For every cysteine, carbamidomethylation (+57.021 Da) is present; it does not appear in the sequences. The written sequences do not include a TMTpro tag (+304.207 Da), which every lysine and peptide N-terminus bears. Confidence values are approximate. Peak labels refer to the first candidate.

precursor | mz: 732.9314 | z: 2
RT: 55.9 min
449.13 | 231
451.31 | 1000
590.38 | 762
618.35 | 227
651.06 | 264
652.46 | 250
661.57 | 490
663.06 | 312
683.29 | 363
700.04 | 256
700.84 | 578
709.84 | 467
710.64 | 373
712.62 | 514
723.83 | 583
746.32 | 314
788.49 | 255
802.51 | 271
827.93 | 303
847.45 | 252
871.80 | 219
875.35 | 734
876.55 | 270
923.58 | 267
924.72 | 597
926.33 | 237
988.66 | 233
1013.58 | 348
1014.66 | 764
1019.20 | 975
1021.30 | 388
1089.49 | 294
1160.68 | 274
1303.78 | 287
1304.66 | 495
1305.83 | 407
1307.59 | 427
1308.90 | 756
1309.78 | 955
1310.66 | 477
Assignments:
451.31 y1
875.35 y5
988.66 y6
1089.49 y7
590.38 b3
802.51 b5
1014.66 b7
449.13 a2
723.83 precursor-H2O^2
Interpretation: ATLPS[+27.9949]PDK
Certainty: high
PTMs: formylation on S5
Precursor error: +0.1 ppm
Cleavages seen: 5 of 7
Observed mass: 1463.848 Da

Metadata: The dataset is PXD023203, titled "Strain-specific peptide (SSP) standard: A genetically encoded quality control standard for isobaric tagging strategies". organism=Mus musculus. Sample details: material: liver; mixed channels: liver from 8 mouse strains (129S1/SvImJ, A/J, C57BL/6J, CAST/EiJ, NOD/ShiLtJ, NZO/HlLtJ, PWK/PhJ, WSB/EiJ). Digest: trypsin. Peptides were fragmented with CID and the spectra were recorded on Orbitrap Eclipse. Fragment masses are of low resolution, good to about 0.5 m/z.